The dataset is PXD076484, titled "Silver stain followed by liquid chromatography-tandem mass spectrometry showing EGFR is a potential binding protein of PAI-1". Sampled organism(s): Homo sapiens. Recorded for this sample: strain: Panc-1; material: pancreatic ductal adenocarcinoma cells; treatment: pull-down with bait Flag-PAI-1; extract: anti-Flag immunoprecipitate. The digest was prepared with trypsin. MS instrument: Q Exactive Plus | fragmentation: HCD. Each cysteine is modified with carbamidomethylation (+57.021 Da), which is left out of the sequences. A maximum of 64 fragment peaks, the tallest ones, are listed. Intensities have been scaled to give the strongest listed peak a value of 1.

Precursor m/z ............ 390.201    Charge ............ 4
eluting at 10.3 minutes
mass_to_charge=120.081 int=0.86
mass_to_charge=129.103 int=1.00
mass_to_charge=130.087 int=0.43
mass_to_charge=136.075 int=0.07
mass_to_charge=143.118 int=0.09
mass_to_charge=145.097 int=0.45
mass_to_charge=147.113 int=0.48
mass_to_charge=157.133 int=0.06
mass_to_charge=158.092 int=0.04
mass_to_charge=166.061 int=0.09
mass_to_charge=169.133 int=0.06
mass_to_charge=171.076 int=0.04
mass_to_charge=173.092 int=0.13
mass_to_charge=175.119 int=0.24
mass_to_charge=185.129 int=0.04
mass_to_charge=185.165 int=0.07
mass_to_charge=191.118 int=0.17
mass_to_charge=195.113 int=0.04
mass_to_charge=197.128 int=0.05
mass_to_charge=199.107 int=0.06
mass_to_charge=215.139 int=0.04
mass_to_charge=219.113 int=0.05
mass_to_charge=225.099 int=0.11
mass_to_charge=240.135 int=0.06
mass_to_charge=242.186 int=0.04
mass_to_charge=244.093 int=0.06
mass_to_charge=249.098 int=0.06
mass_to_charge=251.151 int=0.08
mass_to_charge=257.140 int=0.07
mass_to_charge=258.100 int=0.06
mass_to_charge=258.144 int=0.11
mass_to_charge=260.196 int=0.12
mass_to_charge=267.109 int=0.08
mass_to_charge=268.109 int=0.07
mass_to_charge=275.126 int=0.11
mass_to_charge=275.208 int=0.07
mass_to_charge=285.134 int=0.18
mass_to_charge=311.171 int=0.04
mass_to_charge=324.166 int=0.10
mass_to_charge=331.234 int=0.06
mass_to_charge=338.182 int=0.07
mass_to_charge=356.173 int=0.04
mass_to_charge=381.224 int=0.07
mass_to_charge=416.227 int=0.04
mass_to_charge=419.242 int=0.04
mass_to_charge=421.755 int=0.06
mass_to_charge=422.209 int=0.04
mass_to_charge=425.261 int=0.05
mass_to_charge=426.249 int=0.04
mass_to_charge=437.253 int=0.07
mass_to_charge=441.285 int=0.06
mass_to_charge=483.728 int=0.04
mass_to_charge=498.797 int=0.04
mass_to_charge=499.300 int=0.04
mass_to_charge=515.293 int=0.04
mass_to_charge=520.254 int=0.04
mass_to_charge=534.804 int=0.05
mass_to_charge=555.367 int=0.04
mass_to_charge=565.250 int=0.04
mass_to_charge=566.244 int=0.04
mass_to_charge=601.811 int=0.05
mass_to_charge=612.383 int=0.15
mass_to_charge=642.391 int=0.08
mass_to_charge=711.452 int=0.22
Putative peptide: AFHHESKENFALK
Confidence in the match: very strong, 99%
Other contenders: none
Formula: C71H104N20O20; Protein: Hyaluronan mediated motility receptor (HMMR, O75330); Protein's organism: Homo sapiens; Residues the ladder does not order: A1-F2, H4-E8, N9-F10
Fragment annotation: immonium F (120.08), y1-H2O (129.10), y1-NH3 (130.09), y1 (147.11), a2 (191.12), b2 (219.11), y2-H2O (242.19), y2 (260.20), y3 (331.23), b3 (356.17), b8^2 (483.73), y10^2 (601.81)